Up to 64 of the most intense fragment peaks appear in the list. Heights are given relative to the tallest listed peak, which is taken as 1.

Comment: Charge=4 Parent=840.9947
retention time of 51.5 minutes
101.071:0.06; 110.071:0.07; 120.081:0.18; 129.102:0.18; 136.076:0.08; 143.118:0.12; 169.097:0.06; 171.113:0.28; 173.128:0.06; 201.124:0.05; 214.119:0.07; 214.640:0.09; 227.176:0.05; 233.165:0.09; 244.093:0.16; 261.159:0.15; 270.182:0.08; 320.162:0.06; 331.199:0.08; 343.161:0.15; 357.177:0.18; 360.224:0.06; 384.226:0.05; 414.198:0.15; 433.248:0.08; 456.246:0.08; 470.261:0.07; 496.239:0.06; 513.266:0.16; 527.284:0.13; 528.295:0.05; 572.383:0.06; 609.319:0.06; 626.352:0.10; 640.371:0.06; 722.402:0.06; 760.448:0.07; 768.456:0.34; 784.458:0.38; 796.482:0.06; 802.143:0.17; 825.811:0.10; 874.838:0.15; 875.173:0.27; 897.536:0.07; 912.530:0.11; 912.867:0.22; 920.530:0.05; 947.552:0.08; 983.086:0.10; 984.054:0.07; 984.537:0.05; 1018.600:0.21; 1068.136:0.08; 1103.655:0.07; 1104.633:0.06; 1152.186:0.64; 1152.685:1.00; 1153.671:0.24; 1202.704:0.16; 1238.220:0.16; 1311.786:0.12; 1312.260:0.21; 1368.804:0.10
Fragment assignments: 261.159: y3 | 360.224: y4 | 572.383: y6 | 784.458: y8 | 897.536: y9 | 1153.671: y11 | 947.552: y18(2+) | 983.086: y19(2+) | 1068.136: y21(2+) | 1103.655: y22(2+) | 1152.186: y23(2+) | 768.456: y23(3+) | 1202.704: y24(2+) | 802.143: y24(3+) | 1238.220: y25(2+) | 825.811: y25(3+) | 874.838: y26(3+) | 912.530: y27(3+) | 171.113: b2 | 270.182: b3 | 384.226: b4 | 513.266: b5 | 626.352: b6 | 1018.600: b20(2+) | 1104.633: b22(2+) | 129.102: y1-H2O | 496.239: b5-NH3 | 609.319: b6-NH3 | 722.402: b7-NH3 | 143.118: a2 | 169.097: internal PA | 214.119: internal VN | 227.176: internal IL | 244.093: internal NE | 320.162: internal FAT | 343.161: internal VNE | 357.177: internal NEI | 414.198: internal AVNE | 433.248: internal LFAT | 456.246: internal VNEI | 470.261: internal NEIL | 101.071: imm. Q | 120.081: imm. F | 875.173: y26(3+) M+1 | 912.867: y27(3+) M+1 | 1152.685: y23(2+) M+1
First choice: VAVNEILFATPAVAAIIREGATQKIPDVIVGGK
Reliability: 0.90
PTMs: none; Molecular formula: C153H258N40O44; Error: +9.4 ppm; Explained intensity: 83%; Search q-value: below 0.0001; Source protein: Twitching motility protein (Amuc_0166, B2ULW6); Location: 279-311; Species: Akkermansia muciniphila

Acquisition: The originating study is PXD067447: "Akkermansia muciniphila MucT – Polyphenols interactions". The sample was sourced from Akkermansia muciniphila ATCC BAA-835. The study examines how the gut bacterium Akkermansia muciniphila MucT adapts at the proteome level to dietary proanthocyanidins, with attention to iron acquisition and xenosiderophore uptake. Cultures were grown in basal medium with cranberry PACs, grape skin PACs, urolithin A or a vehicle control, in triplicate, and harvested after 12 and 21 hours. Sample conditions: strain: MucT (ATCC BAA-835); material: cells; medium: basal medium; treatment: vehicle control; time: 12 h. Proteins were cut into peptides with trypsin. Spectra were recorded on Orbitrap Exploris 480 using HCD fragmentation.